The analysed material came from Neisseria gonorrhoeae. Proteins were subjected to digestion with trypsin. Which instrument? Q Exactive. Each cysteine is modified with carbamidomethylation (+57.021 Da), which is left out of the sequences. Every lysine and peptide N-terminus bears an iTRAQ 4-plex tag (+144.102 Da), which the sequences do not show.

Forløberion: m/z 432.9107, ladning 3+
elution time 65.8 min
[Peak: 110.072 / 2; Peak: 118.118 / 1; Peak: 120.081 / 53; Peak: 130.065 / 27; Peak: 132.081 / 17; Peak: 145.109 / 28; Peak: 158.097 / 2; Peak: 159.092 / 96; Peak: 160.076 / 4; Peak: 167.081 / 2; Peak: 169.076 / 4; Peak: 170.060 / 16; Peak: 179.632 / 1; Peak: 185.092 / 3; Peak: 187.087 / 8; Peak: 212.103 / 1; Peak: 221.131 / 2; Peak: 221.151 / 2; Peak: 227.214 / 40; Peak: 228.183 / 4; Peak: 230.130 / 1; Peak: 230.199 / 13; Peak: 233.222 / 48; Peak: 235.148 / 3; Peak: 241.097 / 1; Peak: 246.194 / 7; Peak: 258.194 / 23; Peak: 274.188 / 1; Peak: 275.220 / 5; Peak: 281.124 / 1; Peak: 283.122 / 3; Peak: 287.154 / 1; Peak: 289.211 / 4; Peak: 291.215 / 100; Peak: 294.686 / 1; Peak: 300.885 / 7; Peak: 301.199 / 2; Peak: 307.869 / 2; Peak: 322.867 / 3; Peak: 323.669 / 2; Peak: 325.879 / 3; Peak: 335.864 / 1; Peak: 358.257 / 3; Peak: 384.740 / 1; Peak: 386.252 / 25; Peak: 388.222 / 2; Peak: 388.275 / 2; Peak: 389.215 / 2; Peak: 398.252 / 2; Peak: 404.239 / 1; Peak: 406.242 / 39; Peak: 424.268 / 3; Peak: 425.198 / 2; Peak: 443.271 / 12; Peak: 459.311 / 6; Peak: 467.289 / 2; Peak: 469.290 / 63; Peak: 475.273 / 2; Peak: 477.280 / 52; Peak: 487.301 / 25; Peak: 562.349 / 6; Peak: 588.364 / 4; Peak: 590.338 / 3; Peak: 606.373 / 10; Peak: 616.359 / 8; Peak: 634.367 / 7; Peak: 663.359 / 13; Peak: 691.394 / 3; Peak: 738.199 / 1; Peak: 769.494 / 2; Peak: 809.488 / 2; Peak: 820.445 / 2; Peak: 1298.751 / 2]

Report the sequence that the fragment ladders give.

A neutral mass of 1295.710 Da follows from the precursor at m/z 432.9107 with charge 3+.

y series, C-terminal residue first, counted from water plus a proton (19.018):
y1 291.215: +272.197 = K(+144.10)
y2 406.242: +115.027 = D
y3 477.280: +71.038 = A
y4 663.359: +186.079 = W
Delta mass, final y ion to intact peptide (MH+): 633.36 = an unresolved gap

The b series goes from the N-terminus, and its starting value is a proton (1.007):
b1 258.194: +257.187 = L/I with the terminal +144.10
b2 386.252: +128.058 = Q
b3 487.301: +101.049 = T
b4 634.367: +147.066 = F
b5 820.445: +186.078 = W
(MH+ - H2O) less the final b ion: 458.26 = a gap that fits K(+144.10) + W (order open)

For the matched peptide, LQTFWADK, the calculated mass is 1295.712 Da. The mass differences alone cannot distinguish L from I.

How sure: 99%
Annotated peaks: 120.081 [immonium F] | 145.109 [whole tag] | 159.092 [immonium W] | 230.199 [a1] | 258.194 [b1] | 274.188 [y1-NH3] | 291.215 [y1] | 323.669 [y4-NH3++] | 358.257 [a2] | 386.252 [b2] | 389.215 [y2-NH3] | 406.242 [y2] | 469.290 [b3-H2O] | 477.280 [y3] | 487.301 [b3] | 606.373 [a4] | 616.359 [b4-H2O] | 634.367 [b4] | 663.359 [y4] | 820.445 [b5]